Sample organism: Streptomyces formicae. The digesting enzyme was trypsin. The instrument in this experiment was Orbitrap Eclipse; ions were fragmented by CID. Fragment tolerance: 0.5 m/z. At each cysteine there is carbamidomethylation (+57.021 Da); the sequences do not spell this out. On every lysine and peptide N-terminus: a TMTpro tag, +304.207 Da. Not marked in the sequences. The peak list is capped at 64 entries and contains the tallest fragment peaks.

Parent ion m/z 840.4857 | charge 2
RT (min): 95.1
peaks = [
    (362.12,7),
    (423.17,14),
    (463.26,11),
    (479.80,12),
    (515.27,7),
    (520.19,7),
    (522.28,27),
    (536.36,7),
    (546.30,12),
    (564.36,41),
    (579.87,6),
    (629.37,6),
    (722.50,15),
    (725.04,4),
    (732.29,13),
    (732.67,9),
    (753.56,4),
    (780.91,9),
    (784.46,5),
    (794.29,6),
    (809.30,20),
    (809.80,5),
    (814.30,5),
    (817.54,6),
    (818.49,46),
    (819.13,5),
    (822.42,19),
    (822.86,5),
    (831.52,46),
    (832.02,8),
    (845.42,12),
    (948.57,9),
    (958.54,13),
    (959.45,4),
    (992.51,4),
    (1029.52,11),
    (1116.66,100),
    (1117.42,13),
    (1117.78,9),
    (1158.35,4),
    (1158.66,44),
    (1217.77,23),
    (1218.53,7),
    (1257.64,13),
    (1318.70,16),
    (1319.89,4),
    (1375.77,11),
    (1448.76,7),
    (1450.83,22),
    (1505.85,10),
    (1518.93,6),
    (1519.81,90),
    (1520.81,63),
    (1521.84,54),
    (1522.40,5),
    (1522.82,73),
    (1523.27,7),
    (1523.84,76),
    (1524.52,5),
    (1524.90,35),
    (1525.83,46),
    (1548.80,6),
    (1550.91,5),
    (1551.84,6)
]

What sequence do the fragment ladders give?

The neutral mass is 1678.957 Da for the 2+ precursor at m/z 840.4857.

y ladder, read from the C-terminal end, beginning with water plus a proton (19.018):
y ion 423.17: +404.15 = an unassigned stretch
y ion 522.28: +99.11 = V
y ion 722.50: +200.22 = tentatively A + E, or L/I + S, or T + V, order unknown
y ion 948.57: +226.07 = tentatively E + P, or L/I + L/I, order unknown
y ion 1116.66: +168.09 = tentatively A + P, order unknown
y ion 1217.77: +101.11 = T
y ion 1318.70: +100.93 = T
From the final y ion to the full peptide (MH+): 361.26 = G with the terminal +304.21

With a proton (1.007) as the starting point, the b ladder from the N-terminus reads:
b1 362.12: +361.11 = G with the terminal +304.21
b2 463.26: +101.14 = T
b3 564.36: +101.10 = T
b5 732.29: +167.93 = tentatively A + P, order unknown
b6 845.42: +113.13 = L/I
b7 958.54: +113.12 = L/I
b8 1029.52: +70.98 = A
b9 1158.66: +129.14 = E
b10 1257.64: +98.98 = V
b12 1505.85: +248.21 = tentatively F + T, or M(+15.99) + T, order unknown
How far from the last b ion to MH+ minus water? 156.10 = R

Putting the steps together: GTT<167.93>LLAEV<248.21>R. This is not a full sequence. I and L are not distinguished.

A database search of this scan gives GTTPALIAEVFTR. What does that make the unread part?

The gap of 167.93 is PA, calculated 168.090.
The gap of 248.21 is FT, calculated 248.116.
The whole peptide comes to 1678.958 Da, against 1678.957 measured.

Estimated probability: 99%
Peak annotations:
362.12,b1
423.17,y3
463.26,b2
522.28,y4
536.36,a3
546.30,b3-H2O
564.36,b3
722.50,y6
732.29,b5
831.52,p-H2O²⁺
845.42,b6
948.57,y8
958.54,b7
959.45,b7 13C
1029.52,b8
1116.66,y10
1158.66,b9
1217.77,y11
1257.64,b10
1318.70,y12
1319.89,y12 13C
1505.85,b12